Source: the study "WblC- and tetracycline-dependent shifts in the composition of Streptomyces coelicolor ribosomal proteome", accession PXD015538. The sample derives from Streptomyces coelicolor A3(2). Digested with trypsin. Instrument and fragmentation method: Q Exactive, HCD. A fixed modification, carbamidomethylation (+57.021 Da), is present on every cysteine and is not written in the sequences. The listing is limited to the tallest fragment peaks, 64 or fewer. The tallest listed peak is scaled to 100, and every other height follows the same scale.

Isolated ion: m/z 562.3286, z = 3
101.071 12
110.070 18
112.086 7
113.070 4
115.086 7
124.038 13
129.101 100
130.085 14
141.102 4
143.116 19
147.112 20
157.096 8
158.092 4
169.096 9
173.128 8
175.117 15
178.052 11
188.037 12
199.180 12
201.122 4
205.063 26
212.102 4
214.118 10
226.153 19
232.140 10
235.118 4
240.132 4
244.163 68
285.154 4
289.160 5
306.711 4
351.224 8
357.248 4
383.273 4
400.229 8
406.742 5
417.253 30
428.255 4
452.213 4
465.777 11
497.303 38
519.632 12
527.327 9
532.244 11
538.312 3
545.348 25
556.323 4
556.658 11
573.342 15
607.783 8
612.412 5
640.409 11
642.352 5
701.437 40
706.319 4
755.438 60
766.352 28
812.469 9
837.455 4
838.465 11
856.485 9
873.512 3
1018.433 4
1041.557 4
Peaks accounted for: imm. Q 101.071; imm. R-NH3 112.086; y1-H2O 129.101; y1-NH3 130.085; y1 147.112; a2 199.180; QGV internal 285.154; y6++ 351.224; b3 383.273; y3-NH3 400.229; y7-NH3++ 406.742; y3 417.253; y8++ 465.777; b5 527.327; y4 545.348; prec-H2O+++ 556.323; prec-NH3+++ 556.658; a6 612.412; b6 640.409; y6 701.437; b7 755.438; y7-NH3 812.469; b8-H2O 838.465; b8 856.485; b10 1041.557
Interpretation: IIRGSLDTQGVKNRK - firm
Mods: none | Molecular formula: C71H129N25O22 | Monoisotopic mass: 1683.9744 Da | Intensity explained: 50% | Bonds covered: 10 of 14 | From protein: Small ribosomal subunit protein uS12 (rpsL, P0A4A3) | Residues: 97-111 | Species: Streptomyces coelicolor | Measured neutral mass: 1683.964 Da